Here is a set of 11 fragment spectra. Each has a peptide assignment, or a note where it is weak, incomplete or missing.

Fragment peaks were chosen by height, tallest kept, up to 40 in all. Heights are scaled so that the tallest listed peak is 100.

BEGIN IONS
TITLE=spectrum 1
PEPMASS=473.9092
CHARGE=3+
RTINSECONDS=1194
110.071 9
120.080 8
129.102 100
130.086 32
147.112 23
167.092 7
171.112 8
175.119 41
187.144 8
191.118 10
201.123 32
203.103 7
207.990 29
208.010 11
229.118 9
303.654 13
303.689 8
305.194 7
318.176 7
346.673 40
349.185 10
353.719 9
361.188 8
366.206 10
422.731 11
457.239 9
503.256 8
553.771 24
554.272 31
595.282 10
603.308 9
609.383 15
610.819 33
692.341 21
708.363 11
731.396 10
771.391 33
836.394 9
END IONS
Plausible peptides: no peptide assigned

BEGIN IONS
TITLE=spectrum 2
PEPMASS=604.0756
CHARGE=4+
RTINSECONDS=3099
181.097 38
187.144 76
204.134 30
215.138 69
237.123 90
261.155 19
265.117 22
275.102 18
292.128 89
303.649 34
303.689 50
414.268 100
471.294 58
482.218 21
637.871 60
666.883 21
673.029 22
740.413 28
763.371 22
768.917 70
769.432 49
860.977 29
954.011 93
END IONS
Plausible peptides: no peptide assigned

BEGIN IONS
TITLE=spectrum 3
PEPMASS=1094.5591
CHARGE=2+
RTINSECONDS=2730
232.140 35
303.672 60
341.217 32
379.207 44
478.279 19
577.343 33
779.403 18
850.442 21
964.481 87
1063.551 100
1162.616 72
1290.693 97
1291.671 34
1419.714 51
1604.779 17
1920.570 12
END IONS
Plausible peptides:
- LLNENGQEGAVVNASDVVFGR (prob. 99%)
PTMs: none
Formula: C93H150N28O33
Identified fragments: y2 232.14 | b3 341.22 | y3 379.21 | y4 478.28 | y5 577.34 | y7 779.40 | y8 850.44 | y9 964.48 | y10 1063.55 | y11 1162.62 | y13 1290.69 | y14 1419.71 | y16 1604.78

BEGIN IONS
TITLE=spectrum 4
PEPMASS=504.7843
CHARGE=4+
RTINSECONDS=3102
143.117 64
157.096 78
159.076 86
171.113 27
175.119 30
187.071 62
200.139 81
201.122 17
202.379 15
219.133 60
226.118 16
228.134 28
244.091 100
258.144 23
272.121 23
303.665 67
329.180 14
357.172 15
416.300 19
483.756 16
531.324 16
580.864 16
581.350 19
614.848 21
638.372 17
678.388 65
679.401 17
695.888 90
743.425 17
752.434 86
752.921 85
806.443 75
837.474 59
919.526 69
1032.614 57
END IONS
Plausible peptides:
- GVDAGLLDDKLLQFDLKR (prob. 99%)
PTMs: none
Formula: C90H150N24O28
Identified fragments: internal GL-CO 143.12 | b2 157.10 | internal DA-CO 159.08 | internal GL 171.11 | y1 175.12 | internal DA 187.07 | y3-NH3^2 200.14 | internal DAG 244.09 | b3 272.12 | internal DAGL 357.17 | y3 416.30 | b10-H2O^2 483.76 | y4 531.32 | y9^2 580.86 | y10^2 638.37 | y5 678.39 | y11^2 695.89 | y12-H2O^2 743.43 | y12^2 752.43 | y6 806.44 | y14^2 837.47 | y7 919.53 | y8 1032.61

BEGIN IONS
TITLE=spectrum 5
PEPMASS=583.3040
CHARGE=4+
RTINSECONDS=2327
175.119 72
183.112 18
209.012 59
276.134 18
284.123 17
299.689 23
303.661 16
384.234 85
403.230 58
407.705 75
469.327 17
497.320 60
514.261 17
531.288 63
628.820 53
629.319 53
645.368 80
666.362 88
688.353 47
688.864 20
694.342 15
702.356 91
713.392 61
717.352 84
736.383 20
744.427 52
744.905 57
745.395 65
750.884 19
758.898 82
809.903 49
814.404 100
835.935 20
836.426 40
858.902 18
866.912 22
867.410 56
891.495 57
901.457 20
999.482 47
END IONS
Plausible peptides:
- RVQITDNGDTRFIPGEQVER (prob. 99%)
PTMs: none
Formula: C98H160N32O34
Identified fragments: y1 175.12 | internal PGE 284.12 | b5^2 299.69 | b3 384.23 | y3 403.23 | y7^2 407.71 | a4 469.33 | b4 497.32 | y4-NH3 514.26 | y4 531.29 | b11^2 628.82 | b11^2 M+1 629.32 | y11^2 666.36 | b12^2 702.36 | b6 713.39 | y6 717.35 | b13^2 758.90 | y7 814.40 | b15^2 835.94 | y15^2 866.91 | b9 999.48

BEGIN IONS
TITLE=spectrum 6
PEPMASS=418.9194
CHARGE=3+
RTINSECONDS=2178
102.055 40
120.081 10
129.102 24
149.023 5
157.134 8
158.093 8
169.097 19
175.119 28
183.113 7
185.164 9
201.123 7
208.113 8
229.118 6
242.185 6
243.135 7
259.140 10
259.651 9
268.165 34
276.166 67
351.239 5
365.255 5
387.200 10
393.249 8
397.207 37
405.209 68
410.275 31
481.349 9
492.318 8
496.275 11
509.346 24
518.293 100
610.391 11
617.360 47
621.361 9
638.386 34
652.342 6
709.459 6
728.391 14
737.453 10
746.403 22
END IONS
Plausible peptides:
- KLPAVEVLETR (prob. 99%)
PTMs: none
Formula: C56H99N15O17
Identified fragments: imm E 102.06 | y1-NH3 158.09 | internal PA 169.10 | y1 175.12 | internal VE-CO 201.12 | internal VE 229.12 | b2 242.19 | internal LE 243.14 | y2-NH3 259.14 | y4^2 259.65 | internal PAV 268.17 | y2 276.17 | y3-H2O 387.20 | b4-NH3 393.25 | internal PAVE 397.21 | y3 405.21 | b4 410.28 | a5 481.35 | b5-NH3 492.32 | internal PAVEV 496.28 | b5 509.35 | y4 518.29 | a6 610.39 | y5 617.36 | b6-NH3 621.36 | b6 638.39 | a7 709.46 | y6-H2O 728.39 | b7 737.45 | y6 746.40

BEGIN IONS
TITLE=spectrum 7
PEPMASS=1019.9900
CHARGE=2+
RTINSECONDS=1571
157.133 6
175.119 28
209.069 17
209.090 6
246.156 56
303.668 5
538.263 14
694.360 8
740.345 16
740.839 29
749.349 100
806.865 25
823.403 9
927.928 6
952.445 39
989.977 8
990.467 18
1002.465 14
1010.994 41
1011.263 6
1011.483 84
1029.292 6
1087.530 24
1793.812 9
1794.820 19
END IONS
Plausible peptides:
- AIVEDQSKSEEERYEAR (prob. 90%)
PTMs: none
Formula: C84H135N25O34
Identified fragments: a2 157.13 | y1 175.12 | y2 246.16 | y4 538.26 | y5 694.36 | y6 823.40 | y15^2 927.93 | y7 952.45 | precursor-H2O^2 1010.99 | precursor-NH3^2 1011.48 | b10 1087.53 | b15 1793.81

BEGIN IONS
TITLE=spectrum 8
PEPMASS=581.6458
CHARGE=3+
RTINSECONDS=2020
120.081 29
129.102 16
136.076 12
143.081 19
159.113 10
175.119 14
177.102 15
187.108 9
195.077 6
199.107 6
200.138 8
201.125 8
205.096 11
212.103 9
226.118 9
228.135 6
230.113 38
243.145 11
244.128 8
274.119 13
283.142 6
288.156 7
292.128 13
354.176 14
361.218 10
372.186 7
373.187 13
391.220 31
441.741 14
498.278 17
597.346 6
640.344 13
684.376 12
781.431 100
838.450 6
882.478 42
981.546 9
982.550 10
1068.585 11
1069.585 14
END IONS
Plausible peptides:
- AATQVGFSVTPSVHSVR (prob. 99%)
PTMs: none
Formula: C76H123N23O24
Identified fragments: imm F 120.08 | b2 143.08 | internal SV-CO 159.11 | y1 175.12 | internal GF-CO 177.10 | internal SV 187.11 | internal TP 199.11 | internal QV-CO 200.14 | internal VT 201.13 | internal GF 205.10 | internal TQ-H2O 212.10 | b3-H2O 226.12 | internal QV 228.14 | internal TQ 230.11 | b3 244.13 | internal GFS-H2O 274.12 | internal SVT 288.16 | internal GFS 292.13 | b4-H2O 354.18 | y3 361.22 | b4 372.19 | y7^2 391.22 | y8^2 441.74 | y4 498.28 | y5 597.35 | y6 684.38 | y7 781.43 | y8 882.48 | y9 981.55 | y9 M+1 982.55 | y10 1068.59 | y10 M+1 1069.59

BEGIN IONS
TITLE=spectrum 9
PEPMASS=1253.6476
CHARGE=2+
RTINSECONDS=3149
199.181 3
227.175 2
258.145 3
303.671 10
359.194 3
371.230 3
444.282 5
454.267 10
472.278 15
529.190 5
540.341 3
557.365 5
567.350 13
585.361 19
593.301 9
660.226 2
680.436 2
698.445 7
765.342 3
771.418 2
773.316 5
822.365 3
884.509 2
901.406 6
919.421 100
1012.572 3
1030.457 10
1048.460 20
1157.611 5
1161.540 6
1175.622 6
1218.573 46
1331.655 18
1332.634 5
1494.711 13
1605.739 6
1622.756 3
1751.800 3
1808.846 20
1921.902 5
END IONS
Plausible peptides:
- ILTSGLLGEQYVGLEPGGDSEMLK (prob. 90%)
PTMs: none
Formula: C110H180N26O38S
Identified fragments: a2 199.18 | b2 227.18 | internal SGL 258.15 | internal LTSG 359.19 | internal SGLL 371.23 | a5 444.28 | b5-H2O 454.27 | b5 472.28 | a6 557.37 | b6-H2O 567.35 | b6 585.36 | b7-H2O 680.44 | b7 698.45 | b9 884.51 | b10 1012.57 | b11-H2O 1157.61 | b11 1175.62 | y13 1331.66 | y14 1494.71 | y15-NH3 1605.74 | y15 1622.76 | y16 1751.80 | y17 1808.85 | y18 1921.90

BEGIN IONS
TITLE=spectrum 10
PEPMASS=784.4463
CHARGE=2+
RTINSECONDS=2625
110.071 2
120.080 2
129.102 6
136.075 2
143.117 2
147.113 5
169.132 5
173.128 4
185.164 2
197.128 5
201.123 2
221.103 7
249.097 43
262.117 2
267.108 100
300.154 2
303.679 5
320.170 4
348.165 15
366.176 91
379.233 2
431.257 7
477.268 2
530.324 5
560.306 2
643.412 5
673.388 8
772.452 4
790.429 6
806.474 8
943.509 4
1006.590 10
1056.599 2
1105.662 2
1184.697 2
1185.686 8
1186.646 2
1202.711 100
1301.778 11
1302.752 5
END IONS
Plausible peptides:
- EHVPVSIYLVNGIK (prob. 99%)
PTMs: none
Formula: C73H118N18O20
Identified fragments: imm H 110.07 | y1-H2O 129.10 | imm Y 136.08 | y1 147.11 | internal VP-CO 169.13 | internal SI-CO 173.13 | internal VP 197.13 | internal SI 201.12 | b2-H2O 249.10 | b2 267.11 | b3-H2O 348.17 | b3 366.18 | y4 431.26 | internal SIYL 477.27 | y5 530.32 | b10-H2O^2 560.31 | y6 643.41 | internal PVSIYL 673.39 | y7 806.47 | y9 1006.59 | y10 1105.66 | y11-H2O 1184.70 | y11-NH3 1185.69 | y11 1202.71 | y12 1301.78

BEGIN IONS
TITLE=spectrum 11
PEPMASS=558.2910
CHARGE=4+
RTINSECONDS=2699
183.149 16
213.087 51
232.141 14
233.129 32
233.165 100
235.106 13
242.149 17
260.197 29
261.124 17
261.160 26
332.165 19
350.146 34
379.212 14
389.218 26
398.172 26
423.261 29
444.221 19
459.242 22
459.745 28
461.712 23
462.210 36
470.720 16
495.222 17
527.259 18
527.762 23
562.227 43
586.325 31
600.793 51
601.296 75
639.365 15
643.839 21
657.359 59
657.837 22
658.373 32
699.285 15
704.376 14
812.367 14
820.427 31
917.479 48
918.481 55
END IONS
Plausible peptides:
- FIQLHPDHPDIPYAYYLK (prob. 99%)
PTMs: none
Formula: C109H152N24O27
Identified fragments: a2 233.17 | y2 260.20 | b2 261.16 | internal HPD 350.15 | internal QLH 379.21 | b3 389.22 | internal YAY 398.17 | y3 423.26 | y7^2 459.24 | internal PYAY 495.22 | internal PDHPD 562.23 | y4 586.33 | b10^2 600.79 | b10^2 M+1 601.30 | b5 639.37 | y5 657.36 | y6 820.43 | y7 917.48 | y7 M+1 918.48

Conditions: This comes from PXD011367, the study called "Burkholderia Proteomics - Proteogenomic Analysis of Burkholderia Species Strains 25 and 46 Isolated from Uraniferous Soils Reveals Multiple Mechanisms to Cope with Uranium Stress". Derived from Burkholderia sp. H5.7(2011). The sample: strain: SRS-46; genome: SAMN08567954; material: cells; treatment: uranyl nitrate; dose: 1000 µM uranium; time: 1 day; medium: 4 M medium with 0.04% yeast extract. Proteins were subjected to digestion with trypsin. What were the spectra measured on? Q Exactive.